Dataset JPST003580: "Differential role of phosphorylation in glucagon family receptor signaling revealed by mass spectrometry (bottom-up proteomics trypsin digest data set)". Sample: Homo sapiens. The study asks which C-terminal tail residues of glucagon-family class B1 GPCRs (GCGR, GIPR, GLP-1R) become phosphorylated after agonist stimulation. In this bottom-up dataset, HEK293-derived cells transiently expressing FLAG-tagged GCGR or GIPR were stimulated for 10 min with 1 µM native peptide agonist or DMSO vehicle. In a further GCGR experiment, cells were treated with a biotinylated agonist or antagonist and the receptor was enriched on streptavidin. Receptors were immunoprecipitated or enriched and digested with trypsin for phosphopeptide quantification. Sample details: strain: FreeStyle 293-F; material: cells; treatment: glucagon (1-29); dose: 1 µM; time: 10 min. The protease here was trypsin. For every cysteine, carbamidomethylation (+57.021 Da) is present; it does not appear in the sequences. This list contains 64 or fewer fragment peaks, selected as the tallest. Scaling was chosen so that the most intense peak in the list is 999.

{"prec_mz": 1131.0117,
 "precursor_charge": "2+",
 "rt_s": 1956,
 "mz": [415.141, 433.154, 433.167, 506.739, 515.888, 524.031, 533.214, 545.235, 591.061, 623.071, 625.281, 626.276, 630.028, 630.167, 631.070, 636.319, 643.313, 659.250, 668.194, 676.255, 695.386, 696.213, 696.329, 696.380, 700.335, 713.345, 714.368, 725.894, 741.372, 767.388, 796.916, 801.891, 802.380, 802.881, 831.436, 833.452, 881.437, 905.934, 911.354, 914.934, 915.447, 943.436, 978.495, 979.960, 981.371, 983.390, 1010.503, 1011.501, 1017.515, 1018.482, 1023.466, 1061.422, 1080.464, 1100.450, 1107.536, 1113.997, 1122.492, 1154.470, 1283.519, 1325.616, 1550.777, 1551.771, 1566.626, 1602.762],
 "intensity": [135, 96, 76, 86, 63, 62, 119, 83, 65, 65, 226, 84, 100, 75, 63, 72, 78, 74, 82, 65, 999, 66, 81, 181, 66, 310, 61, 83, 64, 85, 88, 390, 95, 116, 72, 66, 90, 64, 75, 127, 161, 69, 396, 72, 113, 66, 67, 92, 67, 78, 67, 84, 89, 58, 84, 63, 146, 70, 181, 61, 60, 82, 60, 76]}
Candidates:
#1 DTSEPEPPVDSEPGEPPPASAR (prob. 90%)
Theoretical neutral mass: 2260.0131 Da | Precursor mass error: -1.9 ppm | Explained intensity: 45% | Cleavages seen: 6 of 21 | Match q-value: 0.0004 | Source protein: RNA-binding protein FXR2 (FXR2, P51116) | Position in protein: 523-544 | Protein's organism: Homo sapiens | Measured neutral mass: 2260.009 Da | Cleavage: one end was not made by the enzyme | Residues the ladder does not order: D1-E4, P5-E6, P7-S11, G14-E15, P16-R22
Marked peaks: 415.141 -> b4-H2O; 433.154 -> b4; 625.281 -> int PPVDSE; 659.250 -> b6; 695.386 -> y7; 696.329 -> y14-NH3^2; 801.891 -> y16^2; 881.437 -> y9; 905.934 -> y18-H2O^2; 914.934 -> y18^2; 978.495 -> y10; 1107.536 -> y11; 1122.492 -> prec-NH3^2; 1154.470 -> b11; 1283.519 -> b12; 1566.626 -> b15; 1602.762 -> y16